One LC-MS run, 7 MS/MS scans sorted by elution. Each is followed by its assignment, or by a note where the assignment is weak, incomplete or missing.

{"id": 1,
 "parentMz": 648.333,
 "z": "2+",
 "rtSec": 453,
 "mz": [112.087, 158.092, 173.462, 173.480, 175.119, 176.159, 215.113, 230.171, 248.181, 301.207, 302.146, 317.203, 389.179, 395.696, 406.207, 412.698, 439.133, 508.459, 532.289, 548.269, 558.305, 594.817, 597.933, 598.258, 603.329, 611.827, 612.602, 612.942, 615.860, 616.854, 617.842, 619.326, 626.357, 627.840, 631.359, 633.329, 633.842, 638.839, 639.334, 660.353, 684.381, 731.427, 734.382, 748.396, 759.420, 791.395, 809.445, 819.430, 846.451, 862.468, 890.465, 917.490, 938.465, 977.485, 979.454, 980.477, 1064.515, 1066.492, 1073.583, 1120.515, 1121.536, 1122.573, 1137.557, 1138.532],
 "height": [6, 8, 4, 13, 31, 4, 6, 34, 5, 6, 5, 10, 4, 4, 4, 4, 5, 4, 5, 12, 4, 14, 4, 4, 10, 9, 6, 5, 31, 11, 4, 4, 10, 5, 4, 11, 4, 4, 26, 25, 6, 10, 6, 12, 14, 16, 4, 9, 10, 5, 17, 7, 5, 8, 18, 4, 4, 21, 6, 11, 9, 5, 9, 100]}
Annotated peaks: 112.087 imm R-NH3 | 158.092 y1-NH3 | 175.119 y1 | 215.113 y2-NH3 | 230.171 intact tag | 302.146 y3-NH3 | 317.203 b1 | 389.179 y4-NH3 | 406.207 y4 | 548.269 b3 | 639.334 prec-H2O(2+) | 734.382 b5 | 748.396 y8 | 791.395 b6 | 819.430 y9 | 862.468 a7 | 890.465 b7 | 977.485 b8 | 979.454 y10 | 1064.515 b9 | 1121.536 b10
Hits:
* [+229.1629]-SC[+57.0215]AVSGVSSGR [99%]
Monoisotopic mass: 1294.6502 Da
Matched intensity: 37%
Bond coverage: 9 of 10
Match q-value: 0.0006
Observed mass: 1294.651 Da

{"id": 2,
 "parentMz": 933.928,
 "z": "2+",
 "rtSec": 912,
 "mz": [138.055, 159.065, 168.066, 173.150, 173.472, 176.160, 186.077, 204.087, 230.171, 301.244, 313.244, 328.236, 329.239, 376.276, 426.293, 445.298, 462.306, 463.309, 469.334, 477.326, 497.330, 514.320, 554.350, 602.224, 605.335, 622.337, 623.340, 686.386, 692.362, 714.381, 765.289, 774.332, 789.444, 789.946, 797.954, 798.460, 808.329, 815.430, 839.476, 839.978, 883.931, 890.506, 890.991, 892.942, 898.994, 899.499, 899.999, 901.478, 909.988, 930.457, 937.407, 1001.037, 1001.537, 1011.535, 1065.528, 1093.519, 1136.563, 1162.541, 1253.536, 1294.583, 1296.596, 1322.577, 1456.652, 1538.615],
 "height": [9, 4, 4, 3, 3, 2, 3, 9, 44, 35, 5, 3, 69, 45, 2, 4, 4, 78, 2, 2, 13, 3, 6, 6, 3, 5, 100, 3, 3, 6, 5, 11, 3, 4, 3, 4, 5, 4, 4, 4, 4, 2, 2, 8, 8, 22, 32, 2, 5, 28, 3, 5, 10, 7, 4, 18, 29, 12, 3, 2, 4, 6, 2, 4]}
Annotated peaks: 230.171 intact tag | 301.244 a1 | 329.239 b1 | 376.276 y1 | 426.293 b2 | 445.298 y2-H2O | 463.309 y2 | 469.334 a3 | 497.330 b3 | 554.350 b4 | 602.224 int(PAGC[+57.0215]TD) | 686.386 a5 | 714.381 b5 | 774.332 y4 | 815.430 b6 | 930.457 b7 | 1065.528 a8 | 1093.519 b8 | 1538.615 y11
Hits:
* [+229.1629]-VPAGC[+57.0215]TDYC[+57.0215]C[+47.9847]SK[+229.1629] [90%]
Monoisotopic mass: 1865.8364 Da
Matched intensity: 51%
Bond coverage: 10 of 11
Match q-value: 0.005
Observed mass: 1865.841 Da

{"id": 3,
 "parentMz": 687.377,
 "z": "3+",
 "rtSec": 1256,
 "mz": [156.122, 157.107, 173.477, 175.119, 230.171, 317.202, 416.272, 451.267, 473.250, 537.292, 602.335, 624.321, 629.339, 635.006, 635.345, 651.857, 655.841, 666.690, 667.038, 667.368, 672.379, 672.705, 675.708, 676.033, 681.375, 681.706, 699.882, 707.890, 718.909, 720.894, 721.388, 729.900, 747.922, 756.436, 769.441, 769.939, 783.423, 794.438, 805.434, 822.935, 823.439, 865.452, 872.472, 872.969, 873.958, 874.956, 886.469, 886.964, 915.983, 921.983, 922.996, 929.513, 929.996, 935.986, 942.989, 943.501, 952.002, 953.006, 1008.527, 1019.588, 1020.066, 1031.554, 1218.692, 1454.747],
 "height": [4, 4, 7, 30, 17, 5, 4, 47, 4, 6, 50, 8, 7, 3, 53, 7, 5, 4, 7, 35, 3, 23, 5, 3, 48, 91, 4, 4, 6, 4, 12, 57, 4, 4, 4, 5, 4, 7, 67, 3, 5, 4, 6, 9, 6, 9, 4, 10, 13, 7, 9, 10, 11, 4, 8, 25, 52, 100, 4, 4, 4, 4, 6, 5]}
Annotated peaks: 157.107 y1-H2O | 175.119 y1 | 230.171 intact tag | 317.202 b1 | 416.272 b2 | 451.267 y3 | 602.335 b4 | 681.375 prec-H2O(3+) | 681.706 prec-NH3(3+) | 720.894 y10-H2O(2+) | 721.388 y10-NH3(2+) | 729.900 y10(2+) | 805.434 b11(2+) | 822.935 y12(2+) | 823.439 y12(2+) 13C | 872.472 y13(2+) | 872.969 y13(2+) 13C | 886.964 b12(2+) | 943.501 b13(2+)
Hits:
* [+229.1629]-SVADLANTNK[+229.1629]DYLR, carrying a sodium ion in place of a proton (+21.982 Da) at an undetermined site [30%]
* another sequence or form [70%]
Observed mass: 2059.109 Da

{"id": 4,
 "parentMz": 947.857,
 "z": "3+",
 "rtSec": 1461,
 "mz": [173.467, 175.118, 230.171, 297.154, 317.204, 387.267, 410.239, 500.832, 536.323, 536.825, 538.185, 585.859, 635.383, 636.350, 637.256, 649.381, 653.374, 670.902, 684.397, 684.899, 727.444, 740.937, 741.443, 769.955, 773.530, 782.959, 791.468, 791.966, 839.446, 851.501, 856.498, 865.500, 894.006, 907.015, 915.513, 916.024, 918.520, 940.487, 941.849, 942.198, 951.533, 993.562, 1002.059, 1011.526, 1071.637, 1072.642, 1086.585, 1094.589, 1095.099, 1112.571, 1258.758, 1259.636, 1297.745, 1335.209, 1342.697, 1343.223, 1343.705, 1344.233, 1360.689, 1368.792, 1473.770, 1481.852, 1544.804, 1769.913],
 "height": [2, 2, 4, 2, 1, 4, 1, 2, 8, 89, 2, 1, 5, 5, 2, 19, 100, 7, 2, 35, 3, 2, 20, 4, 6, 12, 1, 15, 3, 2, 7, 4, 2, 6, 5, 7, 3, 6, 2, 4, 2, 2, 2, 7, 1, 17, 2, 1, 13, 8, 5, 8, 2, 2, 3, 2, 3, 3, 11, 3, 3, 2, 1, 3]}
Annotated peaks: 175.118 y1 | 230.171 intact tag | 297.154 int(PQA) | 317.204 b1 | 387.267 b3(2+) | 410.239 int(PQAI) | 536.825 b6(2+) | 636.350 y6-NH3 | 649.381 b8(2+) | 653.374 y6 | 684.899 b9(2+) | 741.443 b10(2+) | 773.530 b3 | 782.959 b11-H2O(2+) | 791.966 b11(2+) | 839.446 y8 | 856.498 b12-H2O(2+) | 865.500 b12(2+) | 907.015 b13-H2O(2+) | 916.024 b13(2+) | 940.487 y9 | 941.849 prec-H2O(3+) | 993.562 b15-NH3(2+) | 1002.059 b15(2+) | 1011.526 y10 | 1072.642 b6 | 1086.585 b17-NH3(2+) | 1095.099 b17(2+) | 1112.571 y11 | 1259.636 y12 | 1297.745 b8 | 1360.689 y13 | 1368.792 b9 | 1473.770 y14 | 1544.804 y15 | 1769.913 y17
Hits:
* [+229.1629]-SVK[+229.1629]PSDPQAITFTATADPGPLNR [99%]
Monoisotopic mass: 2840.5438 Da
Matched intensity: 84%
Bond coverage: 13 of 22
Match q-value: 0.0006
Observed mass: 2840.549 Da

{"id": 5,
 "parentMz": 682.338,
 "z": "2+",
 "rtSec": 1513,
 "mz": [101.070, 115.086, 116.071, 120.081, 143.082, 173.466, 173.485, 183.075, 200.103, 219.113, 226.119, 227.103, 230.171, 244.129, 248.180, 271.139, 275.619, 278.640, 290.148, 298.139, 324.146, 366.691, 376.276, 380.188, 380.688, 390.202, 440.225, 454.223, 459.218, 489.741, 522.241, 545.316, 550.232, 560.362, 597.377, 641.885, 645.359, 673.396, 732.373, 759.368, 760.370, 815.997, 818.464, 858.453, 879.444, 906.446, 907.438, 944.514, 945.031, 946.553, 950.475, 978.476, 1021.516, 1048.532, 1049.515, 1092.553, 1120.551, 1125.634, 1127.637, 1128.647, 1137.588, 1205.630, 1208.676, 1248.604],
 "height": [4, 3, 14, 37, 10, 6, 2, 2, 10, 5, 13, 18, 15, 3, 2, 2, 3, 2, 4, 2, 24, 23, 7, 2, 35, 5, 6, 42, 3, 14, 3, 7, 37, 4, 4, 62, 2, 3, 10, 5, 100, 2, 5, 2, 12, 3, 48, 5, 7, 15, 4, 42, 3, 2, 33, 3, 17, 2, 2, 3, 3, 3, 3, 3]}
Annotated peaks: 101.070 imm Q | 115.086 int(AA-CO) | 116.071 y1 | 120.081 imm F | 143.082 int(AA) | 200.103 int(AQ) | 219.113 int(FA) | 226.119 y2-H2O | 227.103 y2-NH3 | 230.171 intact tag | 244.129 y2 | 271.139 int(AAQ) | 290.148 int(FAA) | 298.139 y3-NH3 | 390.202 b1 | 522.241 a2 | 550.232 b2 | 732.373 a4 | 760.370 b4 | 879.444 a5 | 907.438 b5 | 950.475 a6 | 978.476 b6 | 1021.516 a7 | 1049.515 b7 | 1092.553 a8 | 1120.551 b8 | 1248.604 b9
Hits:
* [+229.1629]-C[+57.0215]C[+57.0215]PLFAAAQP [99%]
Monoisotopic mass: 1362.6627 Da
Matched intensity: 59%
Bond coverage: 8 of 9
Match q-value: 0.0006
Observed mass: 1362.661 Da

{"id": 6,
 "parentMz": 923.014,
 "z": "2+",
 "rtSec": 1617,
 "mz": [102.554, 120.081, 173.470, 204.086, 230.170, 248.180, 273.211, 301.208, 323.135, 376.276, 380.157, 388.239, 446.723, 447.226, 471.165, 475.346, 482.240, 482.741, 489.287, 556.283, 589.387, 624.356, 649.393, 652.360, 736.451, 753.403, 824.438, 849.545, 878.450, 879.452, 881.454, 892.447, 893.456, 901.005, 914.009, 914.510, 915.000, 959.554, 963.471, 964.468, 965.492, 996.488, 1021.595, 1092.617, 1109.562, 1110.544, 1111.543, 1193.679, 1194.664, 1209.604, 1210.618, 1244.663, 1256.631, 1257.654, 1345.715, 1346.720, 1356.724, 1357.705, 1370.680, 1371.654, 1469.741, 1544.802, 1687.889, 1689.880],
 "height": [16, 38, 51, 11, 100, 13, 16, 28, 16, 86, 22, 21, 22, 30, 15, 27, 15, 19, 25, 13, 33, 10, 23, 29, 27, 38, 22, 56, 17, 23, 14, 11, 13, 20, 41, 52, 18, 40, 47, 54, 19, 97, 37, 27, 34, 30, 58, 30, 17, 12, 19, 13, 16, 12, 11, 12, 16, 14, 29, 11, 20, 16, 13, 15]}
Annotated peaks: 120.081 imm F | 230.170 intact tag | 273.211 a1 | 301.208 b1 | 376.276 y1 | 388.239 b2 | 475.346 y2 | 489.287 b3 | 589.387 y3 | 624.356 a4 | 652.360 b4 | 736.451 y4 | 753.403 b5 | 824.438 b6 | 849.545 y5 | 881.454 b7 | 914.009 prec-H2O(2+) | 914.510 prec-NH3(2+) | 996.488 b8 | 1021.595 y7 | 1092.617 y8 | 1109.562 b9 | 1193.679 y9 | 1256.631 b10 | 1356.724 y10 | 1370.680 b11 | 1469.741 b12 | 1544.802 y12
Hits:
* [+229.1629]-ASTYTAGDIFNVK[+229.1629] [99%]
Monoisotopic mass: 1844.0086 Da
Matched intensity: 56%
Bond coverage: 12 of 12
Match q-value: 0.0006
Observed mass: 1844.013 Da

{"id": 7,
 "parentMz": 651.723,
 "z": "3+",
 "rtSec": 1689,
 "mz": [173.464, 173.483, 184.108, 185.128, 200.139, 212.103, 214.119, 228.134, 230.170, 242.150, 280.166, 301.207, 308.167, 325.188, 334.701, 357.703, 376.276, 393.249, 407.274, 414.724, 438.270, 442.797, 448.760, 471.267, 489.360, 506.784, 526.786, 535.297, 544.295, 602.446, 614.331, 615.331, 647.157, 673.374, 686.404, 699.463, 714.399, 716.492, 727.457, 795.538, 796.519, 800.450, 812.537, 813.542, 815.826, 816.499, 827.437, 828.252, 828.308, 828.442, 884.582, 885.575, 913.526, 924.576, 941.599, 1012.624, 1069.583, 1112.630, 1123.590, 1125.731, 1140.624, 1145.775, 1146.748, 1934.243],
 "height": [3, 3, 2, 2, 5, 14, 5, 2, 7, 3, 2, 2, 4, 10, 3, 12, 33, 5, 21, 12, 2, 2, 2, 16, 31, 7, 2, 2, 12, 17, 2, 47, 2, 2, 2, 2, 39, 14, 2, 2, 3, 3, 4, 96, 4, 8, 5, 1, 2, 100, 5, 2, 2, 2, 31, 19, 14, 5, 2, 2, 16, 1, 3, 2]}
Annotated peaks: 184.108 int(PN-CO) | 185.128 int(IA) | 200.139 int(NI-CO) | 212.103 int(PN) | 214.119 int(VN) | 228.134 int(NI) | 230.170 intact tag | 242.150 int(IAG) | 301.207 b1 | 325.188 int(PNL) | 376.276 y1 | 407.274 y5(2+) | 438.270 int(PNLL) | 442.797 y6(2+) | 489.360 y2 | 544.295 b4 | 602.446 y3 | 615.331 b5 | 686.404 a6 | 699.463 y4-NH3 | 714.399 b6 | 716.492 y4 | 796.519 y5-NH3 | 800.450 a7 | 813.542 y5 | 828.442 b7 | 884.582 y6 | 924.576 y7-NH3 | 941.599 y7 | 1069.583 b10 | 1112.630 a11 | 1123.590 b11-NH3 | 1125.731 y9 | 1140.624 b11
Hits:
* [+229.1629]-AAGDAVNIAGAPNLLK[+229.1629] [99%]
Monoisotopic mass: 1952.1461 Da
Matched intensity: 80%
Bond coverage: 12 of 15
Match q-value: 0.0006
Observed mass: 1952.147 Da

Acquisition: Species of origin: Chlamydomonas reinhardtii. The study examines extracellular vesicles released by the green microalga Chlamydomonas reinhardtii at different growth stages and under nitrogen depletion. EV proteomes were compared across logarithmic growth, nitrogen depletion and plateau (stationary) stage cultures, each in triplicate. Sample details: material: extracellular vesicles from culture medium. The digesting enzyme was trypsin. The measurements used Orbitrap Fusion as the mass spectrometer and HCD for fragmentation.